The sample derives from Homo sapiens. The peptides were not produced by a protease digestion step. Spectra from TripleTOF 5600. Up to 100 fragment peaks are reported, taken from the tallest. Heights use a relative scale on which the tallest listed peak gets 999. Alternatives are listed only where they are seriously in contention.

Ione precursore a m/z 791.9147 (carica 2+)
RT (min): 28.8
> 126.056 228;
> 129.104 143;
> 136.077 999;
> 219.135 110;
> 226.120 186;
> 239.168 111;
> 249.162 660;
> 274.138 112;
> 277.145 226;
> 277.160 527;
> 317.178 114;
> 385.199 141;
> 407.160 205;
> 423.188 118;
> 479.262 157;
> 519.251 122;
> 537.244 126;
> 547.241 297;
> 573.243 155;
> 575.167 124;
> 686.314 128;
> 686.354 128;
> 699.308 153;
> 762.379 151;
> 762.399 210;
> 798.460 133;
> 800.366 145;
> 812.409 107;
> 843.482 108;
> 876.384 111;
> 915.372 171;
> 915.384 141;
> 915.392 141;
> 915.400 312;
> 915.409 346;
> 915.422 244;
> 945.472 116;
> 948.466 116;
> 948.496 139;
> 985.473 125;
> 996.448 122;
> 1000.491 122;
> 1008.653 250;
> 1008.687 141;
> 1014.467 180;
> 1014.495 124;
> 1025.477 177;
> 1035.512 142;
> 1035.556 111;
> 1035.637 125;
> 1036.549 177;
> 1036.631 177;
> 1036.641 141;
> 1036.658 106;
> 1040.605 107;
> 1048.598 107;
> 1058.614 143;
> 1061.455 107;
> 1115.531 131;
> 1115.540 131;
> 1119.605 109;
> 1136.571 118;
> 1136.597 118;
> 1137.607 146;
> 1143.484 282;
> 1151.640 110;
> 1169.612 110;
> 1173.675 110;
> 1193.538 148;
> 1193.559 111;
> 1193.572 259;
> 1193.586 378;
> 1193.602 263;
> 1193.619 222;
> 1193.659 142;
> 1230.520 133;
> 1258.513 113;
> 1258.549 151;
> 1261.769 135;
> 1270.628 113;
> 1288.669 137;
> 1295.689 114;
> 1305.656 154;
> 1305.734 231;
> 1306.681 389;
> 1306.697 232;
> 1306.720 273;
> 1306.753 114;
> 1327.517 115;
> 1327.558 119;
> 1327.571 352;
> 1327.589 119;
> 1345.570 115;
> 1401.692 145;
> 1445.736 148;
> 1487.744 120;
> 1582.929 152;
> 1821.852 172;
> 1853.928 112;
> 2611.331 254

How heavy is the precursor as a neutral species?
Neutral mass = 2 × (m/z − 1.00728) = 1581.815 Da.

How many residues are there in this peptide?
It contains 15 residues.

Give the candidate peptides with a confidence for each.
YIIGTSSVARAWSAT, probability 99%

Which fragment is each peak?
136.077 imm. Y | 249.162 a2 | 277.160 b2 | 1306.681 y13 | 1193.586 y12 | 762.399 y7 | 1445.736 b14-H2O | 1035.512 y10 | 948.496 y9 | 1288.669 b12-NH3 | 1136.571 y11 | 1119.605 b11 | 1048.598 b10

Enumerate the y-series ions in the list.
y7, y9, y10, y11, y12 and y13.